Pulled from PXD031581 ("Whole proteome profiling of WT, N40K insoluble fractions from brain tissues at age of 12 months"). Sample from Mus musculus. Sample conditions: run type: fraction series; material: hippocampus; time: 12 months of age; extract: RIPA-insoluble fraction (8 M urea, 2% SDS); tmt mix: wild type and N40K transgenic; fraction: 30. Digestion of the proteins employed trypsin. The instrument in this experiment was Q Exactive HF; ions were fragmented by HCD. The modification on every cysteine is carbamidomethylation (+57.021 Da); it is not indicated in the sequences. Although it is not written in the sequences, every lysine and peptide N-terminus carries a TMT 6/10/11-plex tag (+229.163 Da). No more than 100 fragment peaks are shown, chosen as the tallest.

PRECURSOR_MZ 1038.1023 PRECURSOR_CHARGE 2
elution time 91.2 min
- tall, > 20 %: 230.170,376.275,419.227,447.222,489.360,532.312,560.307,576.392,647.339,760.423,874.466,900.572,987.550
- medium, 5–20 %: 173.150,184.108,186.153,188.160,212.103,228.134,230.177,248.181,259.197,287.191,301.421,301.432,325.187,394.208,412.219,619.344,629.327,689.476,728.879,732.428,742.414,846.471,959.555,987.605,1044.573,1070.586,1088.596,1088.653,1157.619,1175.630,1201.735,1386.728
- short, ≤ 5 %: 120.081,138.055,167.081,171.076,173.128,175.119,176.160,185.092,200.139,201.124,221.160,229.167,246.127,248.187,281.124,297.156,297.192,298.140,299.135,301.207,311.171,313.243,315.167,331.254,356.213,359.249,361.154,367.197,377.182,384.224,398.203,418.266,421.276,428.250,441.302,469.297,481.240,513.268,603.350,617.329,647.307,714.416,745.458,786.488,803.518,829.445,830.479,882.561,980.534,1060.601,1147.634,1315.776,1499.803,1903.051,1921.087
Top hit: GCLSLNLTSPNISLK - 99%
Backbone bonds with an ion: 14 of 14
Species: Mus musculus
Measured neutral mass: 2074.190 Da
Order taken from the database: none
Fragment ions: {"167.081": "SP-H2O internal", "173.128": "LS-CO internal", "184.108": "PN-CO internal", "185.092": "SP internal", "200.139": "LN-CO internal", "201.124": "LS internal", "212.103": "PN internal", "228.134": "LN internal", "230.170": "intact tag", "259.197": "a1", "281.124": "SPN-H2O internal", "287.191": "b1", "297.156": "SLN-H2O internal", "299.135": "SPN internal", "315.167": "SLN internal", "325.187": "PNI internal", "359.249": "y1-NH3", "361.154": "CLS internal", "376.275": "y1", "412.219": "SPNI internal", "419.227": "a2", "428.250": "LSLN internal", "447.222": "b2", "489.360": "y2", "532.312": "a3", "560.307": "b3", "576.392": "y3", "619.344": "a4", "629.327": "b4-H2O", "647.339": "b4", "689.476": "y4", "732.428": "a5", "742.414": "b5-H2O", "760.423": "b5", "786.488": "y5-NH3", "803.518": "y5", "846.471": "a6", "874.466": "b6", "882.561": "y6-H2O", "900.572": "y6", "959.555": "a7", "987.550": "b7", "987.605": "y7", "1060.601": "a8", "1070.586": "b8-H2O", "1088.596": "b8", "1088.653": "y8", "1147.634": "a9", "1157.619": "b9-H2O", "1175.630": "b9", "1201.735": "y9", "1315.776": "y10", "1386.728": "b11", "1499.803": "b12"}